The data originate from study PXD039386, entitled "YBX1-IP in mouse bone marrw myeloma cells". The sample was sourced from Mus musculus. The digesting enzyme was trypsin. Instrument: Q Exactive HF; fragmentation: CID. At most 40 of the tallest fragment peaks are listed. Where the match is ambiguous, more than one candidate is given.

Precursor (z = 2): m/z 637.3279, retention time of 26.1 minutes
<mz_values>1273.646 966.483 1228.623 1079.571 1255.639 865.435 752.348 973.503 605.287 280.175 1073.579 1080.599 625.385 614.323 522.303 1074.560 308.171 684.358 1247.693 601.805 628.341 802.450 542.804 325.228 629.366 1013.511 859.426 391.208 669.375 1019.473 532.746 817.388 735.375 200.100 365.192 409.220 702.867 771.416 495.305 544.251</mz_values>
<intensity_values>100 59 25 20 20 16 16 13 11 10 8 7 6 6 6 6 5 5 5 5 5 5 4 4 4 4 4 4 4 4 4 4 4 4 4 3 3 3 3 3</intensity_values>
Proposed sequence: H(cam)LTLFQAAC(cam)R (60%) or (cam)-HLTLFQAAC(cam)R (25%)
Taxon: Mus musculus
Annotation for the leading candidate:
605.287 → y5
752.348 → y6 +F
865.435 → y7 +L
966.483 → y8 +T
1079.571 → y9 +L
308.171 → b2 +H(cam)L
409.220 → b3 +T
522.303 → b4 +L
669.375 → b5 +F
391.208 → b3-H2O
280.175 → a2
1273.646 → precursor